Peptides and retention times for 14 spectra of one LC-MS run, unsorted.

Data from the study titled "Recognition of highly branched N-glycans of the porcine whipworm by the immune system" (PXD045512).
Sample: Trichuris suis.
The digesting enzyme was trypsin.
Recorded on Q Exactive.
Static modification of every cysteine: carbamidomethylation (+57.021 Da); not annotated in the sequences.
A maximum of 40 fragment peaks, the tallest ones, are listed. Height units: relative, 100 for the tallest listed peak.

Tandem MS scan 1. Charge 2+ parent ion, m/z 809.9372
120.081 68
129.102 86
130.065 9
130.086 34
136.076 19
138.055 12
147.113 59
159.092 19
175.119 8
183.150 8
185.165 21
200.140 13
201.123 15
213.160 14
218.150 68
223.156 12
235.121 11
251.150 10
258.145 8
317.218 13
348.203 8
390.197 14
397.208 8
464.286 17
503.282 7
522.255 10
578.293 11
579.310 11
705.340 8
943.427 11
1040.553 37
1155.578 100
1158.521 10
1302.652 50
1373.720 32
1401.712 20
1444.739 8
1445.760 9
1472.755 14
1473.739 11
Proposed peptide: VLQERLWDDFVAK (very high)
Peak annotations:
120.081  imm(F)
129.102  y1-18
130.086  y1-17
147.113  y1
159.092  imm(W)
185.165  a2
200.140  y2-18
201.123  y2-17
213.160  b2
218.150  y2
317.218  y3
464.286  y4
578.293  b9^2
579.310  y5
1040.553  b8
1155.578  b9
1302.652  b10
1373.720  a11
1401.712  b11
1472.755  b12
Likely interfering peptide: LPHLGCGYAFINEK (2+, m/z 809.90): b3 348.203, y3 390.197, y4 503.282, y10 1158.521
Eluted at 33.9 min

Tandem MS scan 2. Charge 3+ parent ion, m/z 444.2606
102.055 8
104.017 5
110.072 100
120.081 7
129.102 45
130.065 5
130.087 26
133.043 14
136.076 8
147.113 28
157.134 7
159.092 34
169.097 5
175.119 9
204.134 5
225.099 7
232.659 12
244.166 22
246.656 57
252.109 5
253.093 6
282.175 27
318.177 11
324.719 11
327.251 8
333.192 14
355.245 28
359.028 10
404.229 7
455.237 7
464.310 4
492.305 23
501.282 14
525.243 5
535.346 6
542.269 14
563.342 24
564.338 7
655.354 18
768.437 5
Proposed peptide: RVVHAILSHNGK (very high)
Peak annotations:
110.072  imm(H)
120.081  b2-17^2
129.102  y1-18
130.087  y1-17
147.113  y1
204.134  y2
225.099  int(SH)
246.656  b4^2
252.109  int(HN)
282.175  b5^2
318.177  y3
327.251  a3
355.245  b3
455.237  y4
464.310  a4
492.305  b4
525.243  y5-17
535.346  a5
542.269  y5
563.342  b5
655.354  y6
768.437  y7
Eluted at 20.6 min

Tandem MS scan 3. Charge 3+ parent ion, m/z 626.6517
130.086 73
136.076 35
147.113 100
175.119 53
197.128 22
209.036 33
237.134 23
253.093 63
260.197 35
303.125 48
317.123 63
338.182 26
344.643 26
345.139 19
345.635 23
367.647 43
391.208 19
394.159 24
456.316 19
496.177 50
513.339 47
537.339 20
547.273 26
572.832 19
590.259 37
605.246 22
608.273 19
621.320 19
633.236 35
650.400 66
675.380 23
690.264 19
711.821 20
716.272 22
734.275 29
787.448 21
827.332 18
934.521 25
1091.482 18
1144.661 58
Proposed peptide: HDENHTPLFHHGPVLK (very high)
Peak annotations:
130.086  y1-17
147.113  y1
197.128  int(PV)
253.093  b2
260.197  y2
317.123  b5^2
367.647  b6^2
391.208  int(HGPV)
456.316  y4
496.177  b4
513.339  y5
572.832  y10^2
605.246  a5
633.236  b5
650.400  y6
711.821  b12^2
716.272  b6-18
734.275  b6
787.448  y7
934.521  y8
1091.482  b9
1144.661  y10
Eluted at 23.2 min

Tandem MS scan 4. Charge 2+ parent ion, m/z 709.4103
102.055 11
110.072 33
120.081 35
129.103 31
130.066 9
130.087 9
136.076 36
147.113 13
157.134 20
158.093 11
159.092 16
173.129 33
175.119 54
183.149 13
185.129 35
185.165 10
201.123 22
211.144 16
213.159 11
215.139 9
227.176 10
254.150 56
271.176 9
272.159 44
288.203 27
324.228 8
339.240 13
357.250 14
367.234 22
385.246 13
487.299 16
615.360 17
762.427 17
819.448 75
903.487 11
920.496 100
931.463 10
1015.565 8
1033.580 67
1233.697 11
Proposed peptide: LASILTGFQAQIR (very high)
Peak annotations:
120.081  imm(F)
157.134  a2
158.093  y1-17
173.129  int(SI-28)
175.119  y1
185.129  b2
201.123  int(SI)
215.139  int(LT)
227.176  int(IL)
254.150  b3-18
271.176  y2-17
272.159  b3
288.203  y2
357.250  a4
367.234  b4-18
385.246  b4
487.299  y4
615.360  y5
762.427  y6
819.448  y7
920.496  y8
1015.565  y9-18
1033.580  y9
1233.697  y11
Eluted at 35.6 min

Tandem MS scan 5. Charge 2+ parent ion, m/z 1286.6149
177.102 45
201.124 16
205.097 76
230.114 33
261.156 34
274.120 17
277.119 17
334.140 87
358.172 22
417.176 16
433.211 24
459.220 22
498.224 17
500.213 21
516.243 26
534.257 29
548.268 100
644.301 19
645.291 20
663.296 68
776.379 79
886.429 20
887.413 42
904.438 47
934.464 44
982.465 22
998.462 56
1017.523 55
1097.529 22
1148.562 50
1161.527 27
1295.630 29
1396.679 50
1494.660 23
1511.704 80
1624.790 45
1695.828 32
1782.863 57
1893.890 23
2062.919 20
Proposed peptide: GFEVTQQSAIDTFMLQLDGTENK (very high)
Peak annotations:
177.102  a2
201.124  int(VT)
205.097  b2
230.114  int(TQ)
261.156  y2
277.119  int(FE)
334.140  b3
358.172  int(TQQ)
433.211  b4
516.243  b5-18
534.257  b5
548.268  y5
644.301  b6-18
645.291  b6-17
663.296  y6
776.379  y7
886.429  y8-18
887.413  y8-17
904.438  y8
1017.523  y9
1148.562  y10
1295.630  y11
1396.679  y12
1511.704  y13
1624.790  y14
1695.828  y15
1782.863  y16
1893.890  y17-17
Eluted at 43.0 min

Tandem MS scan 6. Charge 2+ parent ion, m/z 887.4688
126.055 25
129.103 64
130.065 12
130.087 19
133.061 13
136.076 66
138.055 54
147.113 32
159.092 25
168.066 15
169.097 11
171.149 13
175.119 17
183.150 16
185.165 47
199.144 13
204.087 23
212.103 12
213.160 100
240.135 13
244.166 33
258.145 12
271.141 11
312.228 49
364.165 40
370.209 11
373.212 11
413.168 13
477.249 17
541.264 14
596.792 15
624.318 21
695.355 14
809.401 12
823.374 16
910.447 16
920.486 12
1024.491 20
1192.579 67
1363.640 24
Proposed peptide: VIVVGNPANTNAFICGK (very high)
Peak annotations:
129.103  y1-18
130.087  y1-17
147.113  y1
169.097  int(PA)
171.149  int(VV-28)
185.165  a2
199.144  int(VV)
212.103  int(NP)
213.160  b2
271.141  int(VGN)
312.228  b3
364.165  y3
370.209  int(VVGN)
477.249  y4
596.792  y11^2
624.318  y5
695.355  y6
809.401  y7
910.447  y8
1024.491  y9
1192.579  y11
1363.640  y13
Eluted at 32.5 min

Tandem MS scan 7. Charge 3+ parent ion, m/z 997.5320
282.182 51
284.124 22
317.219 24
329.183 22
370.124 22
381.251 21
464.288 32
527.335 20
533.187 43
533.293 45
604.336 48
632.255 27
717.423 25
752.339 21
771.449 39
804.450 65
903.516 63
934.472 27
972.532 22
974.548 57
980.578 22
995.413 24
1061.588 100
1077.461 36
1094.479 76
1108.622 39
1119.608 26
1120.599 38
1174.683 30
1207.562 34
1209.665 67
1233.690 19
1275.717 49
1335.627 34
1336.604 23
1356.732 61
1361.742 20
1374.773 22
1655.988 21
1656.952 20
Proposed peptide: ITNMYEENVIQPALVTLSAVSLASEAVK (very high)
Peak annotations:
282.182  int(PAL)
317.219  y3
329.183  b3
381.251  int(PALV)
533.293  y5
604.336  y6
717.423  y7
752.339  b6
771.449  y16-17^2
804.450  y8
903.516  y9
974.548  y10
995.413  b8
1061.588  y11
1077.461  b9-17
1094.479  b9
1174.683  y12
1207.562  b10
1275.717  y13
1335.627  b11
1374.773  y14
1655.988  y17
Eluted at 46.6 min

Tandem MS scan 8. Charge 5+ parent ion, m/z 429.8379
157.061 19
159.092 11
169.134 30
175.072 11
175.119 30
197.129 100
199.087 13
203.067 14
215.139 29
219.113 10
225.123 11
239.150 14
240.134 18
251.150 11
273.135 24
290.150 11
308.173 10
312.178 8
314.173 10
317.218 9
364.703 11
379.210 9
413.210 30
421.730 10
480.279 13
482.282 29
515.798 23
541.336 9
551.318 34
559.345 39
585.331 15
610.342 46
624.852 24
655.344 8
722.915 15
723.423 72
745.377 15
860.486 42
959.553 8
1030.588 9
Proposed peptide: EISDQKPVFAAVHLQGLHR (very high)
Peak annotations:
169.134  int(PV-28)
175.072  int(SD-28)
175.119  y1
197.129  int(PV)
203.067  int(SD)
215.139  a2
219.113  int(FA)
225.123  b2-18
251.150  int(HL)
290.150  int(FAA)
308.173  int(AVH)
312.178  y2
379.210  int(HLQ)
480.279  y8^2
482.282  y4
515.798  y9^2
551.318  y10^2
610.342  y5
624.852  y11^2
722.915  y13^2
723.423  y6
860.486  y7
959.553  y8
1030.588  y9
Eluted at 28.9 min

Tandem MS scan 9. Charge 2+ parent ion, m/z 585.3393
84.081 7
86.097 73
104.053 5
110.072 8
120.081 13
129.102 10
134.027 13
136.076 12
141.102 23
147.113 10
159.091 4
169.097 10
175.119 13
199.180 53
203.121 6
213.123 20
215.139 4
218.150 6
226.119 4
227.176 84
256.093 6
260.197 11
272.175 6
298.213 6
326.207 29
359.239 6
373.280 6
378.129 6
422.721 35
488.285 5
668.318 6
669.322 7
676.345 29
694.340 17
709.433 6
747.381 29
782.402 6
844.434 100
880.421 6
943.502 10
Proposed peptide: LLVPAGMEAIR (very high)
Peak annotations:
86.097  imm(L/I)
104.053  imm(M)
141.102  int(PA-28)
169.097  int(PA)
175.119  y1
199.180  a2
226.119  int(PAG)
227.176  b2
359.239  y3
422.721  y8^2
488.285  y4
676.345  y6
747.381  y7
844.434  y8
943.502  y9
Eluted at 33.1 min

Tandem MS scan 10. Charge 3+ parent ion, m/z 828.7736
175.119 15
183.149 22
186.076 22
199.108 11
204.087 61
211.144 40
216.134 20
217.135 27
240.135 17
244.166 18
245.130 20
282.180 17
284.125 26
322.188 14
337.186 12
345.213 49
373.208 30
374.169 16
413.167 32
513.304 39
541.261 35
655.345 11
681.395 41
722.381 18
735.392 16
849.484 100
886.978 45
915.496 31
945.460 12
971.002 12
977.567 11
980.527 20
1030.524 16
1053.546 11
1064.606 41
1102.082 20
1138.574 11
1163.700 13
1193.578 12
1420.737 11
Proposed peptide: LPAPFEGPPSAEQVSKPAPAPAPTK (very high)
Peak annotations:
183.149  a2
199.108  int(PT)
211.144  b2
216.134  int(SK)
217.135  int(PF-28)
240.135  int(APA)
245.130  int(PF)
282.180  b3
284.125  int(EGP)
337.186  int(PAPA)
345.213  y3
374.169  int(PFE)
513.304  y5
655.345  b6
681.395  y7
735.392  y8-17
849.484  y9
886.978  y18^2
915.496  y19^2
971.002  y20-18^2
977.567  y10
1053.546  y21^2
1064.606  y11
1102.082  y22^2
1163.700  y12
1193.578  b12
1420.737  b14
Eluted at 29.7 min

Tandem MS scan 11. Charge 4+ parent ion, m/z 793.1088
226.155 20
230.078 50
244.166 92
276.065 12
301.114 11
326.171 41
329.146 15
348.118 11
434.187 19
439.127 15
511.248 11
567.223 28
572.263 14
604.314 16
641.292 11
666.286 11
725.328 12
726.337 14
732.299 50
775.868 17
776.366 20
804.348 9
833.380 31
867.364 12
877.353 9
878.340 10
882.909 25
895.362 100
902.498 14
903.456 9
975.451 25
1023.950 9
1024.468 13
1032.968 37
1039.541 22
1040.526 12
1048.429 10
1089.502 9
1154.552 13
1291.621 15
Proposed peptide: DNVKDCYPLDGQVDVCHDHGQICSLPK (very high)
Peak annotations:
226.155  y2-18
230.078  b2
244.166  y2
276.065  int(DC)
301.114  int(DGQ)
326.171  int(PLD)
329.146  b3
439.127  int(DCY)
511.248  int(PLDGQ)
567.223  int(KDCY)
572.263  b5
604.314  y5
726.337  y12^2
732.299  b6
775.868  y13^2
776.366  y13^2 M+1
833.380  y14^2
867.364  a7
877.353  b7-18
878.340  b7-17
882.909  y15^2
895.362  b7
975.451  y17^2
1023.950  y18-18^2
1032.968  y18^2
1039.541  y9
1089.502  y19^2
1154.552  y10
1291.621  y11
Eluted at 29.4 min

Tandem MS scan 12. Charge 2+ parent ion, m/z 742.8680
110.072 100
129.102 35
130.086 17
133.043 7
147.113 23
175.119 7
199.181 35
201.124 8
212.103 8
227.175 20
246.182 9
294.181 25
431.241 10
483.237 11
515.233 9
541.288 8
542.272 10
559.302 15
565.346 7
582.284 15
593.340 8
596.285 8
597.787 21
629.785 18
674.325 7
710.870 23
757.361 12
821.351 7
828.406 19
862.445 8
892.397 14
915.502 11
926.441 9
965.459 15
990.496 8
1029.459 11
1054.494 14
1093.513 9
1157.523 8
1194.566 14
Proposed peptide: LLTGAHAM(+15.99)DQHFK (very high)
Peak annotations:
110.072  imm(H)
129.102  y1-18
130.086  y1-17
147.113  y1
199.181  a2
227.175  b2
294.181  y2
431.241  y3
515.233  y8^2
541.288  y4-18
542.272  y4-17
559.302  y4
565.346  a6
593.340  b6
596.285  b11^2
597.787  y11-64^2
629.785  y11^2
674.325  y5
710.870  precursor-64^2
757.361  y6-64
862.445  b9-64
892.397  y7
926.441  b9
965.459  y8-64
990.496  b10-64
1029.459  y8
1054.494  b10
1093.513  y10-64
1157.523  y10
1194.566  y11-64
Eluted at 21.4 min

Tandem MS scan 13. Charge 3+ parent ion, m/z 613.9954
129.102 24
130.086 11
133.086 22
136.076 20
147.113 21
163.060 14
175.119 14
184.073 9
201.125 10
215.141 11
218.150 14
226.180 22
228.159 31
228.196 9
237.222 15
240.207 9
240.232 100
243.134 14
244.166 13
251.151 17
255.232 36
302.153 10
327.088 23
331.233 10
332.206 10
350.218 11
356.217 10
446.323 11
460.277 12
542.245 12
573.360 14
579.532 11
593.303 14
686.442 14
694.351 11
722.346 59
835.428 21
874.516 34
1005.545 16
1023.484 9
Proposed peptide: HLVDQELMGMLIELAK (very high)
Peak annotations:
129.102  y1-18
130.086  y1-17
147.113  y1
201.125  y2-17
218.150  y2
251.151  b2
302.153  int(LMG)
331.233  y3
332.206  b3-18
350.218  b3
356.217  int(LIE)
460.277  y4
573.360  y5
593.303  b5
686.442  y6
694.351  a6
722.346  b6
835.428  b7
874.516  y8
1005.545  y9
1023.484  b9
Eluted at 49.1 min

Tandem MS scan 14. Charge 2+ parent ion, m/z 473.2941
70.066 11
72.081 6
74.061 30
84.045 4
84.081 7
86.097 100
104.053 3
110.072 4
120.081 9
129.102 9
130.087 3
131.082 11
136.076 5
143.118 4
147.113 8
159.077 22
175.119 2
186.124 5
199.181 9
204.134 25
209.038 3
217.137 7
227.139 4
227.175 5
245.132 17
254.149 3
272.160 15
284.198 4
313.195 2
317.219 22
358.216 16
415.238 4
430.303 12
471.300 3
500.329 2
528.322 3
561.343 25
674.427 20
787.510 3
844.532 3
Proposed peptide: TGLIMLLGK (very high)
Peak annotations:
74.061  a1
84.081  imm(K-17)
86.097  imm(L/I)
104.053  imm(M)
129.102  y1-18
130.087  y1-17
131.082  a2
147.113  y1
159.077  b2
186.124  y2-18
199.181  int(LI-28)
204.134  y2
217.137  int(IM-28)
227.175  int(LI)
245.132  int(IM)
254.149  b3-18
272.160  b3
284.198  int(GLI)
317.219  y3
358.216  int(LIM)
415.238  int(GLIM)
430.303  y4
471.300  int(LIML)
561.343  y5
674.427  y6
787.510  y7
844.532  y8
Eluted at 35.2 min